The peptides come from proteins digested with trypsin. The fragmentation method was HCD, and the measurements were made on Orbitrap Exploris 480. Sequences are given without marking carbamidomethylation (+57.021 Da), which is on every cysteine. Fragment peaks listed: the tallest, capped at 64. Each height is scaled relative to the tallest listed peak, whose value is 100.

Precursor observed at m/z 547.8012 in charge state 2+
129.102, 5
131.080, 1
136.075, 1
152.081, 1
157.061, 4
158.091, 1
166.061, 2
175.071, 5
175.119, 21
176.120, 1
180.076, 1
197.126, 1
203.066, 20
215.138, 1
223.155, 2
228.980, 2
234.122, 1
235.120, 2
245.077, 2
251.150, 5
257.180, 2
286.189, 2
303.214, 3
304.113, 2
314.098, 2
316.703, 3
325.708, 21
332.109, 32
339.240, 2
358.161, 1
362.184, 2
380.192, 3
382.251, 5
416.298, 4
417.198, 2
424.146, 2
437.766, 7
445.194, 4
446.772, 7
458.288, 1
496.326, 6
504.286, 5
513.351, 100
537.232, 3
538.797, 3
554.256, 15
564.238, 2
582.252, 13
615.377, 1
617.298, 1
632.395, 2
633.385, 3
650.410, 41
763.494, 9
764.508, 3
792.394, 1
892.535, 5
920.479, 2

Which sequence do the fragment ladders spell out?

Taking the precursor at m/z 547.8012 with its charge of 2+, we get a neutral mass of 1093.588 Da.

In the y series, reading runs from the C-terminus and begins at water plus a proton (19.018):
y1 175.119: +156.101 = R
y2 303.214: +128.095 = K
y3 416.298: +113.084 = L/I
y4 513.351: +97.053 = P
y5 650.410: +137.059 = H
y6 763.494: +113.084 = L/I
y7 892.535: +129.041 = E
What remains between the final y ion and the whole peptide (MH+)? 202.06 = perhaps A + M, or D + S (order unknown)

Beginning at a proton (1.007), read the b ions from the N-terminus:
b2 203.066: +202.059 = perhaps A + M, or D + S (order unknown)
b3 332.109: +129.043 = E
b4 445.194: +113.085 = L/I
b5 582.252: +137.058 = H
b7 792.394: +210.142 = perhaps L/I + P (order unknown)
b8 920.479: +128.085 = K
Subtract the last b ion from the whole peptide (MH+, less water): 156.11 = R

What the steps support is (202.059 Da)ELHPLKR; they leave the rest open. L = Leu or Ile.

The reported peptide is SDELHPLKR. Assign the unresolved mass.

SD weighs 202.059, for the gap of 202.059.
The whole peptide comes to 1093.588 Da, against 1093.588 measured.

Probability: 0.99
Explained peaks: 158.091 -> y1-17, 175.071 -> a2, 175.119 -> y1, 176.120 -> y1 M+1, 203.066 -> b2, 223.155 -> int LH-28, 235.120 -> int HP, 245.077 -> int DE, 251.150 -> int LH, 257.180 -> y4^2+, 286.189 -> y2-17, 303.214 -> y2, 304.113 -> a3, 314.098 -> b3-18, 325.708 -> y5^2+, 332.109 -> b3, 339.240 -> int PLK, 358.161 -> int DEL, 362.184 -> int ELH-18, 380.192 -> int ELH, 382.251 -> y6^2+, 416.298 -> y3, 417.198 -> a4, 437.766 -> y7-18^2+, 445.194 -> b4, 446.772 -> y7^2+, 496.326 -> y4-17, 504.286 -> y8^2+, 513.351 -> y4, 538.797 -> precursor-18^2+, 554.256 -> a5, 564.238 -> b5-18, 582.252 -> b5, 633.385 -> y5-17, 650.410 -> y5, 763.494 -> y6, 792.394 -> b7, 892.535 -> y7, 920.479 -> b8